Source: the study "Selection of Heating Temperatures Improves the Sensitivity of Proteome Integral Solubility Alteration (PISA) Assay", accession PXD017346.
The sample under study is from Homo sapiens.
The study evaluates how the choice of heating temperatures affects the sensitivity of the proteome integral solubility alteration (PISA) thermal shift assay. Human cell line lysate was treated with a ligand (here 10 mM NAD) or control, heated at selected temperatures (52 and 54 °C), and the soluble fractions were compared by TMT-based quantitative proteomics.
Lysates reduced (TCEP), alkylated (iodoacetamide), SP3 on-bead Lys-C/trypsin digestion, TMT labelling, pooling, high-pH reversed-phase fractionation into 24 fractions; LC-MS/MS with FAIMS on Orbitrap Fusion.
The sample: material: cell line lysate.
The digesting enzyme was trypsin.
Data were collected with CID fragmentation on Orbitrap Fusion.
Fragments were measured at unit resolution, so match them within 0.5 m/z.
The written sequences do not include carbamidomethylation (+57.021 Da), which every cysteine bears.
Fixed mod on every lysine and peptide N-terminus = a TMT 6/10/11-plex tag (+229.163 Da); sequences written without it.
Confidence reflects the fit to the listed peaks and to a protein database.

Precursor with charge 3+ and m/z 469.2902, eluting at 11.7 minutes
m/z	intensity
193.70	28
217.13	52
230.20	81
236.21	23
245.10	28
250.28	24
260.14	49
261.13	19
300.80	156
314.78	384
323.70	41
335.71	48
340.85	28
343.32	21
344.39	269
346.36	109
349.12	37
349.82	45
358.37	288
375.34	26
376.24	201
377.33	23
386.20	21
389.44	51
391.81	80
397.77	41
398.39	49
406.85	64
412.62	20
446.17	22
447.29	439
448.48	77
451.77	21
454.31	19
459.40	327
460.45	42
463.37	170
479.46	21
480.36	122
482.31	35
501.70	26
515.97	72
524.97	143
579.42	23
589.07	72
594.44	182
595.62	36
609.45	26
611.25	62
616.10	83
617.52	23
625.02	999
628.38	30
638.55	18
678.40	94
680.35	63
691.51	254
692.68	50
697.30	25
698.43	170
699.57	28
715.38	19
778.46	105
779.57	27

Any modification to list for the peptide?
Modifications to report: none.

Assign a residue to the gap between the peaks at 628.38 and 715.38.
Observed 87.00, residue mass 87.03, matched to serine (S).

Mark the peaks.
- y1 +K, 376.24
- y2 +A, 447.29
- y3 +F, 594.44
- y4 +P, 691.51
- y4²⁺, 346.36
- y5 +S, 778.46
- b1 +R, 386.20
- b3 +IE, 628.38
- b3²⁺, 314.78
- b4 +S, 715.38
- b5²⁺ +P, 406.85
- b6²⁺ +F, 480.36
- b2-NH3, 482.31
- b4-NH3, 698.43
- b4²⁺ or a1, 358.37
- p-H2O³⁺, 463.37
- y1+i, 377.33
- y2+i, 448.48
- y3+i, 595.62
- y4+i, 692.68
- b4-NH3+i, 699.57
- y5+i, 779.57

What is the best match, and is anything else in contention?
1. RIESPFAK [99%]

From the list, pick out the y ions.
y1, y2, y3, y4 and y5.

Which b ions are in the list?
b1, b3, b4, b5 and b6.